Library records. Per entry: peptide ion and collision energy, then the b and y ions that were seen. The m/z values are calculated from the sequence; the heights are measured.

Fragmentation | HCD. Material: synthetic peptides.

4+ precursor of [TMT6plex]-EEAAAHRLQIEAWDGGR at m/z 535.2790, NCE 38
<peaks>
175.119 22% y1
232.140 4% y2
289.162 100% y3
332.180 5% b7³⁺
359.213 20% b1
369.875 1% b8³⁺
404.189 50% y4
412.561 15% b9³⁺
419.716 4% b6²⁺
488.255 46% b2
493.270 1% b11³⁺
497.767 33% b7²⁺
554.309 19% b8²⁺
559.292 42% b3
590.268 26% y5
618.338 60% b9²⁺
630.330 33% b4
650.841 2% y11²⁺
674.880 9% b10²⁺
701.367 21% b5
719.371 4% y12²⁺
739.402 27% b11²⁺
754.889 3% y13²⁺
774.920 4% b12²⁺
790.348 10% y7
838.426 5% b6
903.432 2% y8
1031.490 1% y9
1144.575 2% y10
</peaks>

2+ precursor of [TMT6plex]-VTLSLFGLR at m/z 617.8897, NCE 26
<peaks>
175.119 86% y1
329.239 100% b1
345.224 9% y3
430.286 24% b2
492.293 11% y4
543.370 20% b3
605.377 7% y5
630.402 21% b4
692.409 19% y6
743.486 43% b5
805.493 16% y7
890.555 39% b6
906.541 95% y8
947.576 52% b7
1060.660 41% b8
</peaks>

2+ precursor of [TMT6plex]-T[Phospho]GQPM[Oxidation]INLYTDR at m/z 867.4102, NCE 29
<peaks>
175.119 68% y1
290.146 6% y2
391.194 12% y3
411.184 56% b1
468.206 8% b2
554.257 13% y4
569.782 9% y9²⁺
596.264 100% b3
667.341 7% y5
693.317 2% b4
781.384 15% y6
894.468 5% y7
953.436 3% b6
1067.479 3% b7
1138.556 51% y9
1180.563 3% b8
1323.636 27% y11
1343.627 5% b9
1559.701 10% b11
</peaks>